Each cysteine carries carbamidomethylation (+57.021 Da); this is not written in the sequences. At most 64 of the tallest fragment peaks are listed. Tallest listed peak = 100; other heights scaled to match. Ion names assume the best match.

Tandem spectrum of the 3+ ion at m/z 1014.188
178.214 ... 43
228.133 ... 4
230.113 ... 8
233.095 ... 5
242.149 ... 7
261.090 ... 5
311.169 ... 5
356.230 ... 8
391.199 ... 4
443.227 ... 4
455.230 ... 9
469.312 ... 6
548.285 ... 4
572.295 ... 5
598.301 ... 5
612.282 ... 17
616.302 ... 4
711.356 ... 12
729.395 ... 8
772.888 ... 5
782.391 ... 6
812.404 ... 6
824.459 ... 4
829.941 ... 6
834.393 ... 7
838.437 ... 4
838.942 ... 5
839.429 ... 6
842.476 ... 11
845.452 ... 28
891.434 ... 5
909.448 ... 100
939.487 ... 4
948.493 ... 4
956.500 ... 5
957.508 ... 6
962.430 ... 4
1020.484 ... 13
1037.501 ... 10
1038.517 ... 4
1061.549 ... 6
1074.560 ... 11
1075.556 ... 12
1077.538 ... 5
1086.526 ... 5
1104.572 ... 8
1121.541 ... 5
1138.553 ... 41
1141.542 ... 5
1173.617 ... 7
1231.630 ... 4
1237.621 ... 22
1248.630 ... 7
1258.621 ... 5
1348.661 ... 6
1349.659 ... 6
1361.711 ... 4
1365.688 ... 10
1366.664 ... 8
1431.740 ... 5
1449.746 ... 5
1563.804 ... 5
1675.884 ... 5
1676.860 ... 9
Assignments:
612.282,y(5)
711.356,y(6) +V
812.404,y(7) +T
909.448,y(8) +P
455.230,y(8)^2
1037.501,y(9) +Q
1138.553,y(10) +T
1237.621,y(11) +V
1365.688,y(12) +Q
261.090,b(2) +EM
616.302,b(4) +LK[+114.0429]
729.395,b(5) +L
842.476,b(6) +L
957.508,b(7) +D
1104.572,b(8) +F
1248.630,b(10) +GS
1361.711,b(11) +L
1675.884,b(14) +SNL
838.437,b(14)^2
391.199,y(3)-NH3
548.285,y(5)-CH4SO
845.452,y(8)-CH4SO
891.434,y(8)-H2O
1020.484,y(9)-NH3
1074.560,y(10)-CH4SO
1121.541,y(10)-NH3
1173.617,y(11)-CH4SO
1348.661,y(12)-NH3
598.301,b(4)-H2O
824.459,b(6)-H2O
939.487,b(7)-H2O
572.295,b(9)-H2O^2
772.888,b(13)-H2O^2
233.095,a(2)
228.133,int NL
230.113,int TQ
242.149,int LQ
356.230,int LK[+114.0429]
443.227,int SNLQ
469.312,int LK[+114.0429]L
838.942,b(14)^2 M+1
1075.556,y(10)-CH4SO M+1
1349.659,y(12)-NH3 M+1
Top candidate: EMLK[+114.0429]LLDFGSLSNLQVTQPTVGM[+15.9949]NFK, high, 99%
Modified residues: a diglycine remnant of ubiquitin on K4 and oxidation on M23; Elemental formula: C134H218N34O42S2; Explained intensity: 75%; Protein: Small ribosomal subunit protein eS17 (RPS17, P08708); Location: 104-129; Precursor neutral mass: 3039.542 Da

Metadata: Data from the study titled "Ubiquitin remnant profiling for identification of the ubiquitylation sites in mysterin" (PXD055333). The material is from Homo sapiens. Sample conditions: strain: HEK293T; material: cells; genotype: mysterin wild type overexpression; extract: K-ε-GG ubiquitin remnant peptide enrichment. The protease used was trypsin. For these measurements the instrument was Orbitrap Fusion Lumos and fragmentation was done by HCD.